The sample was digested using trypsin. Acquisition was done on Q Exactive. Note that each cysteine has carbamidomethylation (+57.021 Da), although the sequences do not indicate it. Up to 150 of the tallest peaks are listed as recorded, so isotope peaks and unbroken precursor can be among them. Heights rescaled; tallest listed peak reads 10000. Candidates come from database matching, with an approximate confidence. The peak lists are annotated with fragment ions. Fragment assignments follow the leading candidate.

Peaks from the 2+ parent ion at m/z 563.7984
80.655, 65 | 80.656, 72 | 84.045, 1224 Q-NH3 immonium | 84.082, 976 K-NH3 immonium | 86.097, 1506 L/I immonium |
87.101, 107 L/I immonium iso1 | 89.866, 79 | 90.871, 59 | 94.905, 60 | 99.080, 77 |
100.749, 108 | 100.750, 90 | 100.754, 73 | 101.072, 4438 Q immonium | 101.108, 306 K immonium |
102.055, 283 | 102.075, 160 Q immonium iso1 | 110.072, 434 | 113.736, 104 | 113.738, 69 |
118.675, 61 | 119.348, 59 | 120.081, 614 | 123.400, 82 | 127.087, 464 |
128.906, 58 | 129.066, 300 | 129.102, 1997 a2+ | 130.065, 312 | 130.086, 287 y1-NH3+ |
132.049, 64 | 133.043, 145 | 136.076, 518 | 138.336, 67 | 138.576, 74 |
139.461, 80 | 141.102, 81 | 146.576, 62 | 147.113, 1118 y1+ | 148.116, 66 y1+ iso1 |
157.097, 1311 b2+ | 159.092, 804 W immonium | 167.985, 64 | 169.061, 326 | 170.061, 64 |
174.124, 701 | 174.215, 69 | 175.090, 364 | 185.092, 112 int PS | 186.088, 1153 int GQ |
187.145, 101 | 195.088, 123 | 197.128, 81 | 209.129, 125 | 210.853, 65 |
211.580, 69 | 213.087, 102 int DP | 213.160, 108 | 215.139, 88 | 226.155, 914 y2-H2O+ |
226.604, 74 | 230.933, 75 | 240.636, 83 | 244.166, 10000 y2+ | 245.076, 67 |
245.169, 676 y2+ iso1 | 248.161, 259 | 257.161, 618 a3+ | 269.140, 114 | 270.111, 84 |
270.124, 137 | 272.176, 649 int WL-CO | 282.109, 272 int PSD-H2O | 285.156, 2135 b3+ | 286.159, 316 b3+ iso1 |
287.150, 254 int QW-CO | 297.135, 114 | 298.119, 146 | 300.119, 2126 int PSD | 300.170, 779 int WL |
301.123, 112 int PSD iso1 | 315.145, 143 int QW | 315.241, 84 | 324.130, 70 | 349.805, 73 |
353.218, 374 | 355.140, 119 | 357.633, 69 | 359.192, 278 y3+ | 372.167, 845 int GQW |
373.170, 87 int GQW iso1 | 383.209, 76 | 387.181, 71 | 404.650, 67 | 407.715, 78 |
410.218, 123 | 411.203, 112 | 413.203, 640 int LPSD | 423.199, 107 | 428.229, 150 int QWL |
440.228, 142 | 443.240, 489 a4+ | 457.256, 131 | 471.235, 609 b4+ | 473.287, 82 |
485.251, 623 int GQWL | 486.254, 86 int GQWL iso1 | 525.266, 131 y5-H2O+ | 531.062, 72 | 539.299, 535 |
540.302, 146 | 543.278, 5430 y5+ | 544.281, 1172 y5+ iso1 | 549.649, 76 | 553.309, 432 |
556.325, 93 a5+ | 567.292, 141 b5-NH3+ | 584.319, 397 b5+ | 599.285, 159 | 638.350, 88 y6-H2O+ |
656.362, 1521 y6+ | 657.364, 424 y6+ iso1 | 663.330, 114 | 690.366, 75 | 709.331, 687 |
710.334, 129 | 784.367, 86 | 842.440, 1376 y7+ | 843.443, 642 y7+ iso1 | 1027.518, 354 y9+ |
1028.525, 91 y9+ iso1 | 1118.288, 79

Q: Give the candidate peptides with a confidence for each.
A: VGQWLPSDPK
Certainty: high
Also possible: none

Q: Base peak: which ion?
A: m/z 244.166 is assigned as y2+, that is, the last 2 residues (PK), charge 1+.

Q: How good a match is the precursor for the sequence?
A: Expected m/z 563.7982; deviation +0.3 ppm.